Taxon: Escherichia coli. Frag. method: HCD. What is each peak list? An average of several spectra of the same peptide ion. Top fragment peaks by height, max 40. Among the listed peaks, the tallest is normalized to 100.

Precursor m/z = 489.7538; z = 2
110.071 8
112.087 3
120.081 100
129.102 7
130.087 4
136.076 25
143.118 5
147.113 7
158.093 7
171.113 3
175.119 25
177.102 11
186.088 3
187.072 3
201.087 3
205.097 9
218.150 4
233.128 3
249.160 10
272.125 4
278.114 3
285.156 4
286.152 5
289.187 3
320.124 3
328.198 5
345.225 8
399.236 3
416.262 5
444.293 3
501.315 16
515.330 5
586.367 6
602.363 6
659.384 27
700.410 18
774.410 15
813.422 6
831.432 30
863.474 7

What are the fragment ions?
y1 +R 175.119; y3 +GL 345.225; y4 +V 444.293; y5 +G 501.315; y6 +T 602.363; y7 +G 659.384; y8 +D 774.410; y9 +G 831.432; b2 +FG 205.097; b3 +D 320.124; y1-NH3 158.093; y3-NH3 328.198; y9-H2O 813.422; a2 177.102; internal GL-CO 143.118; internal GL 171.113; immonium R-NH3 112.087; immonium F 120.081

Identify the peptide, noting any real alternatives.
FGDGTGVGLR (confident, 99%)

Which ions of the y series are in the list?
y1, y3, y4, y5, y6, y7, y8 and y9.